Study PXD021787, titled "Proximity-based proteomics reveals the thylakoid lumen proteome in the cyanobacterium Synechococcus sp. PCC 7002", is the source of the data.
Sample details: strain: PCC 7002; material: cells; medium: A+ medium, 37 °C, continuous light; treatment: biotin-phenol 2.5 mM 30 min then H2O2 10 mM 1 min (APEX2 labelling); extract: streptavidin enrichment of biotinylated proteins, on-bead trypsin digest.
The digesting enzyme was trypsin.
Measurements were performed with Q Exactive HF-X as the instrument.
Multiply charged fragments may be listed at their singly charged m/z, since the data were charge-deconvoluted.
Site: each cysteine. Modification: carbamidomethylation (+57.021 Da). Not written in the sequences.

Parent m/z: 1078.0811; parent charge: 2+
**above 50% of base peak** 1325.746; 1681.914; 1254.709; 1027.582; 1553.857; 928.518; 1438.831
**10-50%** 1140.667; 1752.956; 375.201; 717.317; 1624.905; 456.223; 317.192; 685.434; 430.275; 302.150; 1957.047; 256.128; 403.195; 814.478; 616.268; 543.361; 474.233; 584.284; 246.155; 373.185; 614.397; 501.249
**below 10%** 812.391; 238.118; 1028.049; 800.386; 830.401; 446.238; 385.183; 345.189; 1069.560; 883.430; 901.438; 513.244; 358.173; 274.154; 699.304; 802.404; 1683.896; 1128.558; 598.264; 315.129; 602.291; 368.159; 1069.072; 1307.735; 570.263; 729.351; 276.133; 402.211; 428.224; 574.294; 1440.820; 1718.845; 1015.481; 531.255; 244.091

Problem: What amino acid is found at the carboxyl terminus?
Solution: R, arginine.

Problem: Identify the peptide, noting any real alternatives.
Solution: TPGFAGADLANLVNEAALLAAR (confidence 99%)

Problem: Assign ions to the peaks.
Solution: 238.118 (b3-H2O) | 244.091 (int(NE)) | 246.155 (y2) | 256.128 (b3) | 276.133 (int(GFA)) | 302.150 (int(PGF)) | 315.129 (int(NEA)) | 317.192 (y3) | 373.185 (int(PGFA)) | 375.201 (a4) | 385.183 (b4-H2O) | 403.195 (b4) | 430.275 (y4) | 446.238 (a5) | 456.223 (b5-H2O) | 474.233 (b5) | 513.244 (b6-H2O) | 531.255 (b6) | 543.361 (y5) | 574.294 (a7) | 584.284 (b7-H2O) | 602.291 (b7) | 614.397 (y6) | 685.434 (y7) | 699.304 (b8-H2O) | 717.317 (b8) | 802.404 (a9) | 812.391 (b9-H2O) | 814.478 (y8) | 830.401 (b9) | 883.430 (b10-H2O) | 901.438 (b10) | 928.518 (y9) | 1015.481 (b11) | 1027.582 (y10) | 1069.072 (precursor-H2O++) | 1069.560 (precursor-NH3++) | 1128.558 (b12) | 1140.667 (y11) | 1254.709 (y12) | 1307.735 (y13-H2O) | 1325.746 (y13) | 1438.831 (y14) | 1553.857 (y15) | 1624.905 (y16) | 1681.914 (y17) | 1752.956 (y18) | 1957.047 (y20)

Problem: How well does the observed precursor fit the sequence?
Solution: Since the calculated m/z is 1078.0789, the error works out to +2.0 ppm.

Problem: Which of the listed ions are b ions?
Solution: b3, b4, b5, b6, b7, b8, b9, b10, b11 and b12.

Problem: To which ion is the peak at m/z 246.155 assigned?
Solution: You are looking at y2 at m/z 246.155, which corresponds to the last 2 residues (AR), charge 1+.

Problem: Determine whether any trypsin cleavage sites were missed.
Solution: Missed cleavages: none.